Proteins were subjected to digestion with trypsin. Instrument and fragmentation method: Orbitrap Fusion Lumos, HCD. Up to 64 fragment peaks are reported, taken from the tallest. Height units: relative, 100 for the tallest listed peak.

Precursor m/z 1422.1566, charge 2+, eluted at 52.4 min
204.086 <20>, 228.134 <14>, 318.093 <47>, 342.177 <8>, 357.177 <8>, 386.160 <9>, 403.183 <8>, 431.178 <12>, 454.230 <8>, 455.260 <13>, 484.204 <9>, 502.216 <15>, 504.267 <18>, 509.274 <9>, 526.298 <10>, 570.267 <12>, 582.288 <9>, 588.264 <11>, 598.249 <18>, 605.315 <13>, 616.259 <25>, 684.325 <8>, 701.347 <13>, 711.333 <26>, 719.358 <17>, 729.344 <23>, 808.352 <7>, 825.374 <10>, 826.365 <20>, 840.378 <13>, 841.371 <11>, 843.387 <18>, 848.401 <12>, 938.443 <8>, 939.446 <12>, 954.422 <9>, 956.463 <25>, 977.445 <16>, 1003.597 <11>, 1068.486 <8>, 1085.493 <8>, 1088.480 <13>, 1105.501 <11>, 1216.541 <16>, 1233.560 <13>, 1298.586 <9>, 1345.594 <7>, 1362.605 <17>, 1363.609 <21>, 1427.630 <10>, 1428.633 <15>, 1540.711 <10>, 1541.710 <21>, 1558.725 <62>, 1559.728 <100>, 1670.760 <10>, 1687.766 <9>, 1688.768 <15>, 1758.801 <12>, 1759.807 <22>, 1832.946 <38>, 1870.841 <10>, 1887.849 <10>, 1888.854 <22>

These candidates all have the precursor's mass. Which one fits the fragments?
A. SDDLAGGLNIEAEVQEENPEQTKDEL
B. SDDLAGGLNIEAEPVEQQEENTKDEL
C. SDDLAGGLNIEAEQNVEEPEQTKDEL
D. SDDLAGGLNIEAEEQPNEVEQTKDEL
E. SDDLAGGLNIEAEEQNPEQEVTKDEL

(B)
Matched b and y ions stand at 14 for A, 19 for B, 14 for C, 14 for D and 14 for E.

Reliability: 0.99
Ions assigned:
1559.728 y13 iso1
1558.725 y13
318.093 b3
711.333 b8-H2O
956.463 b10
616.259 b7
729.344 b8
1759.807 y15 iso1
1363.609 y11 iso1
1541.710 y13-NH3
826.365 b9-NH3
504.267 y4
843.387 b9
598.249 b7-H2O
1362.605 y11
719.358 y6
977.445 y8
1216.541 y10-NH3
1688.768 y14 iso1
502.216 b5
228.134 int. LN
701.347 y6-H2O
1233.560 y10
605.315 y5
1088.480 y9-NH3
431.178 b4
1758.801 y15
939.446 b10-NH3
848.401 y7
588.264 a7
1105.501 y9
1540.711 y13-H2O
825.374 b9-H2O
1887.849 y16
1687.766 y14
484.204 b5-H2O
582.288 int. PVEQQ
454.230 int. PVEQ
342.177 int. GGLN
1068.486 b11-NH3
357.177 int. NIE
403.183 a4